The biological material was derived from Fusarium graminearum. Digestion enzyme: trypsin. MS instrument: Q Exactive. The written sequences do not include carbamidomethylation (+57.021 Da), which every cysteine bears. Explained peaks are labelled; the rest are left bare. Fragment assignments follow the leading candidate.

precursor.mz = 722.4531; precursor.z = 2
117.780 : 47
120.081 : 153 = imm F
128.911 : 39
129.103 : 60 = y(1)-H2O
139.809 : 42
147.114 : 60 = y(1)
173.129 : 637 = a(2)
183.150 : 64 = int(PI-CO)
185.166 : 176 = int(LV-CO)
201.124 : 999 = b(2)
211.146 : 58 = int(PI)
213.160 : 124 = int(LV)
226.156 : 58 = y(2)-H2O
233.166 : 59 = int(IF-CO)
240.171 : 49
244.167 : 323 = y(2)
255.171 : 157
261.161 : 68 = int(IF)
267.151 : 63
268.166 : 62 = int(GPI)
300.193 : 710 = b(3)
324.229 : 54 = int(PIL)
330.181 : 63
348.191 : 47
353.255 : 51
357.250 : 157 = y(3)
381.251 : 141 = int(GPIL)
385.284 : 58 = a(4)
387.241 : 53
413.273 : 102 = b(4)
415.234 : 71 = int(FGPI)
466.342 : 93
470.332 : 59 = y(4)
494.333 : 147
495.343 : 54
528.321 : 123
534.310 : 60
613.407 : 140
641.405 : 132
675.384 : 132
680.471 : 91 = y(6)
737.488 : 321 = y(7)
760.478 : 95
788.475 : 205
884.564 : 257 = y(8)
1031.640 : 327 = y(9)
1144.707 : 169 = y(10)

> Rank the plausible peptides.
SLVIFFGPILLPK
How sure: 99%
Alternative assignments: none in contention

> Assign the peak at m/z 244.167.
That's y(2) at m/z 244.167, in other words the last 2 residues (PK), charge 1+.